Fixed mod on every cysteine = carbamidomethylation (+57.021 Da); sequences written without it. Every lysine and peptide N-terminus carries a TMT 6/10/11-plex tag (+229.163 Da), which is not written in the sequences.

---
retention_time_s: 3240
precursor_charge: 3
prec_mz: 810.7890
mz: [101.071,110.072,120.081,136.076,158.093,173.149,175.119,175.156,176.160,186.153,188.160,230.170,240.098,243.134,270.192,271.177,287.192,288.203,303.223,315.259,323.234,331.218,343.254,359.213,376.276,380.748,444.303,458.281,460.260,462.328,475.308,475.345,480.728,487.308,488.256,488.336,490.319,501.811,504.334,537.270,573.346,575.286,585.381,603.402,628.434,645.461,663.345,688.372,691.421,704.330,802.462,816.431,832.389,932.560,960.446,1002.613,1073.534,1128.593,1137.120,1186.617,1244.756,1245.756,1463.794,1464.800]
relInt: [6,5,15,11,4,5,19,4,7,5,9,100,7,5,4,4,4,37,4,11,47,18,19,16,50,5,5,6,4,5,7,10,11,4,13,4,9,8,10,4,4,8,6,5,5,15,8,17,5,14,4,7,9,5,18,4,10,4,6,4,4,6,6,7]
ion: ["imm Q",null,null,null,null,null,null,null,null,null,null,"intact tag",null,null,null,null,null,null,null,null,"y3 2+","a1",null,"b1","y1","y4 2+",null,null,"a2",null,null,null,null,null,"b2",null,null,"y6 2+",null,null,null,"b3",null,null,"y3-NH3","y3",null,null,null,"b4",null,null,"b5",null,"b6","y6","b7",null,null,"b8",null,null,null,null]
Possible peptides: {"EESEQQLILELEDLRK": 0.99}
Modified residues: only the fixed ones; Formula: C100[13C]8H182N24[15N]2O36; Monoisotopic mass: 2429.3419 Da; Explained intensity: 51%; Bonds covered: 12 of 15; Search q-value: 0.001

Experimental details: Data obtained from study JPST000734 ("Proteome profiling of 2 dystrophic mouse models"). Source species: Mus musculus. The sample: strain: C57BL/6 background; material: tibialis anterior muscle; health: mixed: healthy and Duchenne muscular dystrophy models; time: 80 weeks of age; multiplexed genotypes: wild type, mdx, mdx52 (3 mice each); fraction: IEF fraction 26. Peptides were produced with trypsin as the protease. Acquisition: HCD on Q Exactive.